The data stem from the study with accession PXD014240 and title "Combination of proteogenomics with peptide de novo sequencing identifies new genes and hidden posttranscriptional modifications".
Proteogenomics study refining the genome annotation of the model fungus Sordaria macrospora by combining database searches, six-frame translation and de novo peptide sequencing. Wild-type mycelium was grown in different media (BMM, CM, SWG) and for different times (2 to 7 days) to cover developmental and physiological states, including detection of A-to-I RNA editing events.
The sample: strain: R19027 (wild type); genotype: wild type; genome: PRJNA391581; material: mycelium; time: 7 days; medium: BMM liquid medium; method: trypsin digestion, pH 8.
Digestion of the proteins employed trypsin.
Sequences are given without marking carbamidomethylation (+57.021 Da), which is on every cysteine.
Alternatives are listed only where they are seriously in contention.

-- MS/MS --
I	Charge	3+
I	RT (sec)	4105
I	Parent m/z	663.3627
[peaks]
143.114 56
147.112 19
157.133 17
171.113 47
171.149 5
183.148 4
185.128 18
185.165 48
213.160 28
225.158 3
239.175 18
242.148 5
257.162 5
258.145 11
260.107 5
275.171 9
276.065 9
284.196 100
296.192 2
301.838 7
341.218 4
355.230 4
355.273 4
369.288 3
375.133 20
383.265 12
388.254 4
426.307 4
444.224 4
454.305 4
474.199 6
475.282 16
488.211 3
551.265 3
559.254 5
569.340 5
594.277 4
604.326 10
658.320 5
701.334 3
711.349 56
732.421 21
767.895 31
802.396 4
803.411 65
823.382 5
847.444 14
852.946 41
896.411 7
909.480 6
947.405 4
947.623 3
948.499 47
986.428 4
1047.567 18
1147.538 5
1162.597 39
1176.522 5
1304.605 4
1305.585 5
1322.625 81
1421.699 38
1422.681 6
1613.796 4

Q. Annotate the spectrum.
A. 284.196 -> b3, 1322.625 -> y11, 803.411 -> y14++, 711.349 -> y12++, 185.165 -> int IV-CO, 948.499 -> y8, 171.113 -> b2, 852.946 -> y15++, 1162.597 -> y10, 1421.699 -> y12, 767.895 -> y13++, 213.160 -> int IV, 732.421 -> y6, 375.133 -> int VCD, 147.112 -> y1, 1047.567 -> y9, 185.128 -> int AI, 157.133 -> int AI-CO, 475.282 -> y4, 847.444 -> y7, 383.265 -> b4, 258.145 -> y2-NH3, 604.326 -> y5, 275.171 -> y2, 276.065 -> int CD, 474.199 -> int VCDV, 909.480 -> y16++, 1305.585 -> y11-NH3, 257.162 -> y2-H2O, 260.107 -> int VC, 242.148 -> int LQ, 426.307 -> a5, 388.254 -> y3, 444.224 -> int AIVC, 454.305 -> b5, 1304.605 -> y11-H2O

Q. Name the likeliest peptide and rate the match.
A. GIIVAIVCDVTDKESLQK
Certainty: high
Could also be: none

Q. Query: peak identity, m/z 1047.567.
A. The ion observed at m/z 1047.567 is y9. It represents the last 9 residues (VTDKESLQK), charge 1+.

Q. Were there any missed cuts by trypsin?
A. The peptide has 1, after K13.

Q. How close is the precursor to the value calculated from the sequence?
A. The theoretical m/z is 663.3626, which gives an error of +0.1 ppm.